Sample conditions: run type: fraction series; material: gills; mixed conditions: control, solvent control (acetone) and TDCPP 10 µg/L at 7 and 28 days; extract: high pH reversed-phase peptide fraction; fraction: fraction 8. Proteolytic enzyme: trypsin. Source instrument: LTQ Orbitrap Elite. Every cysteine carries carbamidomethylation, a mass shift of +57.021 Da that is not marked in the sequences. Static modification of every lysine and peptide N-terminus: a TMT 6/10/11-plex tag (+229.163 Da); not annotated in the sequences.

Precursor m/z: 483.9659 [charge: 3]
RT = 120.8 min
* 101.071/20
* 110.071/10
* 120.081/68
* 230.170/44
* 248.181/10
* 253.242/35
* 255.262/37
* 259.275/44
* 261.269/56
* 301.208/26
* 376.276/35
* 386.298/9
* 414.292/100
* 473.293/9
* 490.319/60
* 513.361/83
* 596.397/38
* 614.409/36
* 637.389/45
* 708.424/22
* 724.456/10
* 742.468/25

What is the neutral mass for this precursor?
Neutral mass: 1448.876 Da; formula: (m/z − 1.00728) × 3.

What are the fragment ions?
414.292 (b2), 513.361 (b3), 120.081 (F immonium), 490.319 (y2), 637.389 (y3), 230.170 (whole tag), 596.397 (b4-H2O), 614.409 (b4), 376.276 (y1), 301.208 (b1), 742.468 (b5), 708.424 (y4), 101.071 (Q immonium), 724.456 (b5-H2O), 386.298 (a2), 473.293 (y2-NH3)

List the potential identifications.
ALVTQAFNK
Estimated confidence: 0.99
Alternative assignments: nothing close

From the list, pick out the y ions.
y1, y2, y3 and y4.

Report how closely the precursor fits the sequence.
Using the theoretical m/z of 483.9658, one obtains an error of +0.1 ppm.